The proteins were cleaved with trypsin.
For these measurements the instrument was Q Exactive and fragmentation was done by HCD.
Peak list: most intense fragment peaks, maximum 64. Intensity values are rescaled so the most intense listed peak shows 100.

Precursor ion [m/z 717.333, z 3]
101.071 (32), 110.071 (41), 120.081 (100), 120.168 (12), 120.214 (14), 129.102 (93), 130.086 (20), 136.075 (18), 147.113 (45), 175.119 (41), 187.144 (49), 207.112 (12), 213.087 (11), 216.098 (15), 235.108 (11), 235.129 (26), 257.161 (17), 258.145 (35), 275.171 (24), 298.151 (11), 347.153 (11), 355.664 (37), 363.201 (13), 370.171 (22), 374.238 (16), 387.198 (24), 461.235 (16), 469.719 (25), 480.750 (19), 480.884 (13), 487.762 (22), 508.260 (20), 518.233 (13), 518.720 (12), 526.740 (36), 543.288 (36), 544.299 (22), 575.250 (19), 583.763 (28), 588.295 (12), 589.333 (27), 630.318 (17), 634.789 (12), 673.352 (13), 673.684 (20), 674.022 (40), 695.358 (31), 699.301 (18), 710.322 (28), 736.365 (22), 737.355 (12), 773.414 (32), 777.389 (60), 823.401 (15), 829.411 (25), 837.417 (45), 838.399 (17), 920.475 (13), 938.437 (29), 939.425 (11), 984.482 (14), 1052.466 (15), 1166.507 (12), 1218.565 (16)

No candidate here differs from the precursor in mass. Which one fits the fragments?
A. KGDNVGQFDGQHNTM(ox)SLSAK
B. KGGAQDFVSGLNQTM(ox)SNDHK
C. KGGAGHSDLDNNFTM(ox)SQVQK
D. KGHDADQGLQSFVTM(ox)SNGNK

It is C, KGGAGHSDLDNNFTM(ox)SQVQK.

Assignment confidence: 0.99
Peak identities: 147.113 y1, 275.171 y2, 374.238 y3, 589.333 y5, 736.365 y6, 837.417 y7, 984.482 y8, 508.260 b6, 298.151 b7(2+), 710.322 b8, 355.664 b8(2+), 823.401 b9, 938.437 b10, 469.719 b10(2+), 1052.466 b11, 526.740 b11(2+), 1166.507 b12, 583.763 b12(2+), 129.102 y1-18, 130.086 y1-17, 257.161 y2-18, 258.145 y2-17, 773.414 y7-64, 347.153 b8-17(2+), 518.233 b11-17(2+), 575.250 b12-17(2+), 699.301 b14-17(2+), 216.098 int(SQ), 101.071 immonium Q, 110.071 immonium H, 120.081 immonium F